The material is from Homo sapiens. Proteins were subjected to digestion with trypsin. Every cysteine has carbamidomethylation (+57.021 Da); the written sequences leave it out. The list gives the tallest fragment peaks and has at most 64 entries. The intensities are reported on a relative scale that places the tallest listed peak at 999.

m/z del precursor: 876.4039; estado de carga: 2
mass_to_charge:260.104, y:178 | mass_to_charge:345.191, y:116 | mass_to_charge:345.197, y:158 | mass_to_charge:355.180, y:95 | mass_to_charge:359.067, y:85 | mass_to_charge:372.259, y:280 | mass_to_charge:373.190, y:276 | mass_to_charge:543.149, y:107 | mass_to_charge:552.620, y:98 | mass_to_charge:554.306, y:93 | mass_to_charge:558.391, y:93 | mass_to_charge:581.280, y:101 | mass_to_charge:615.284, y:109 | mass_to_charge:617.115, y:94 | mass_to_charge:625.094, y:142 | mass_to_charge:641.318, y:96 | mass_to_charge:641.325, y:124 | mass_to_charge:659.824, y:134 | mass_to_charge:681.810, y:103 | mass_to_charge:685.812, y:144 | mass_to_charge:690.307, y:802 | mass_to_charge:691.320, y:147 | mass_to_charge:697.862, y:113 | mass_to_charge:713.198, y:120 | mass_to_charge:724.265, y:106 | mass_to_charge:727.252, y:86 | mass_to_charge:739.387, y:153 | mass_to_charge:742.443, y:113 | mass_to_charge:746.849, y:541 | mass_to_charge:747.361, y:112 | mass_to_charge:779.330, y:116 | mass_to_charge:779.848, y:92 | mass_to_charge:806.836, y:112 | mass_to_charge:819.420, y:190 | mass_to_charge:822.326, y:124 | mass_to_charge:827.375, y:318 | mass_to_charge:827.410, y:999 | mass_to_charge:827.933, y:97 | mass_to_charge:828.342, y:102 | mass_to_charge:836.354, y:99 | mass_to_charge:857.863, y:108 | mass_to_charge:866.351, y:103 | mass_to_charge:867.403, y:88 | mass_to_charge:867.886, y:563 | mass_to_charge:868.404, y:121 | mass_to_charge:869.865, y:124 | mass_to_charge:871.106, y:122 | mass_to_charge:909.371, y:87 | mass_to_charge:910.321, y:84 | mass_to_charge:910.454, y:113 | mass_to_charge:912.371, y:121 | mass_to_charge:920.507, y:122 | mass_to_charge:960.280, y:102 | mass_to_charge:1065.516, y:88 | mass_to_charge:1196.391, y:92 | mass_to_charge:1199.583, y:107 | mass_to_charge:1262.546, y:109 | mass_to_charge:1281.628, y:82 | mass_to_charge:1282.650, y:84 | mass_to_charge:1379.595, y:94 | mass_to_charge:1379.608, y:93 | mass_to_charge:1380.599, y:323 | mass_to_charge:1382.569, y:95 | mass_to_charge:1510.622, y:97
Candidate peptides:
1. CVLPEEDS[Phospho]GELAKPK: highly likely
Modifications: phosphorylation on S8 | Chemical formula: C71H119N18O29PS | Intensity explained: 45% | Protein match: Serine-threonine kinase receptor-associated protein (STRAP, Q9Y3F4) | Taxon: Homo sapiens | Order taken from the database: C1-V2, P4-S8, G9-A12, K13-K15
Fragment matches:
mass_to_charge:260.104, y:178, label:b2 | mass_to_charge:345.191, y:116, label:? | mass_to_charge:345.197, y:158, label:a3 | mass_to_charge:355.180, y:95, label:b3-H2O | mass_to_charge:359.067, y:85, label:? | mass_to_charge:372.259, y:280, label:y3 | mass_to_charge:373.190, y:276, label:b3 | mass_to_charge:543.149, y:107, label:? | mass_to_charge:552.620, y:98, label:? | mass_to_charge:554.306, y:93, label:? | mass_to_charge:558.391, y:93, label:? | mass_to_charge:581.280, y:101, label:b5-H2O | mass_to_charge:615.284, y:109, label:? | mass_to_charge:617.115, y:94, label:? | mass_to_charge:625.094, y:142, label:? | mass_to_charge:641.318, y:96, label:y12-H3PO4++ | mass_to_charge:641.325, y:124, label:? | mass_to_charge:659.824, y:134, label:? | mass_to_charge:681.810, y:103, label:? | mass_to_charge:685.812, y:144, label:? | mass_to_charge:690.307, y:802, label:y12++ | mass_to_charge:691.320, y:147, label:? | mass_to_charge:697.862, y:113, label:y13-H3PO4++ | mass_to_charge:713.198, y:120, label:? | mass_to_charge:724.265, y:106, label:? | mass_to_charge:727.252, y:86, label:? | mass_to_charge:739.387, y:153, label:? | mass_to_charge:742.443, y:113, label:y7 | mass_to_charge:746.849, y:541, label:y13++ | mass_to_charge:747.361, y:112, label:? | mass_to_charge:779.330, y:116, label:? | mass_to_charge:779.848, y:92, label:? | mass_to_charge:806.836, y:112, label:? | mass_to_charge:819.420, y:190, label:? | mass_to_charge:822.326, y:124, label:? | mass_to_charge:827.375, y:318, label:? | mass_to_charge:827.410, y:999, label:precursor-H3PO4++ | mass_to_charge:827.933, y:97, label:? | mass_to_charge:828.342, y:102, label:? | mass_to_charge:836.354, y:99, label:? | mass_to_charge:857.863, y:108, label:? | mass_to_charge:866.351, y:103, label:? | mass_to_charge:867.403, y:88, label:? | mass_to_charge:867.886, y:563, label:precursor-NH3++ | mass_to_charge:868.404, y:121, label:? | mass_to_charge:869.865, y:124, label:? | mass_to_charge:871.106, y:122, label:? | mass_to_charge:909.371, y:87, label:? | mass_to_charge:910.321, y:84, label:? | mass_to_charge:910.454, y:113, label:? | mass_to_charge:912.371, y:121, label:b8-H3PO4 | mass_to_charge:920.507, y:122, label:? | mass_to_charge:960.280, y:102, label:? | mass_to_charge:1065.516, y:88, label:? | mass_to_charge:1196.391, y:92, label:? | mass_to_charge:1199.583, y:107, label:? | mass_to_charge:1262.546, y:109, label:? | mass_to_charge:1281.628, y:82, label:y12-H3PO4 | mass_to_charge:1282.650, y:84, label:? | mass_to_charge:1379.595, y:94, label:? | mass_to_charge:1379.608, y:93, label:y12 | mass_to_charge:1380.599, y:323, label:? | mass_to_charge:1382.569, y:95, label:? | mass_to_charge:1510.622, y:97, label:?